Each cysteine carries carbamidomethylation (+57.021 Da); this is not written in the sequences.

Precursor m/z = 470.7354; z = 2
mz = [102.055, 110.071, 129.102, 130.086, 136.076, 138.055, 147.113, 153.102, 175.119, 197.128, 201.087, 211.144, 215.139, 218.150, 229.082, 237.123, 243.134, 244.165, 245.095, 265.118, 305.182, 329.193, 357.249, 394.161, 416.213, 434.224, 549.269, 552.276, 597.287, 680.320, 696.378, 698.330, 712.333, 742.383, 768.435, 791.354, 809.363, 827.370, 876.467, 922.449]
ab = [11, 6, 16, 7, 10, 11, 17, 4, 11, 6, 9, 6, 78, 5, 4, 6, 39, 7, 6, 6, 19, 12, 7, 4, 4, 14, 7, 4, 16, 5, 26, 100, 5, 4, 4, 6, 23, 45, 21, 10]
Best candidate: LETYESAK (firm)
Elemental formula: C41H65N9O16 | Precursor mass error: +1.4 ppm | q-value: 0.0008
Fragment assignments: 147.113: y1; 218.150: y2; 305.182: y3; 434.224: y4; 597.287: y5; 698.330: y6; 827.370: y7; 243.134: b2; 129.102: y1-H2O; 130.086: y1-NH3; 416.213: y4-H2O; 680.320: y6-H2O; 809.363: y7-H2O; 215.139: a2; 237.123: internal TY-CO; 265.118: internal TY; 394.161: internal ETY; 102.055: immonium E; 136.076: immonium Y

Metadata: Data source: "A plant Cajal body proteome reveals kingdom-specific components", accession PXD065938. Derived from Nicotiana benthamiana. The protein sample was treated with trypsin for digestion. Processing: isotope clusters collapsed and converted to charge 1; other peaks left as measured.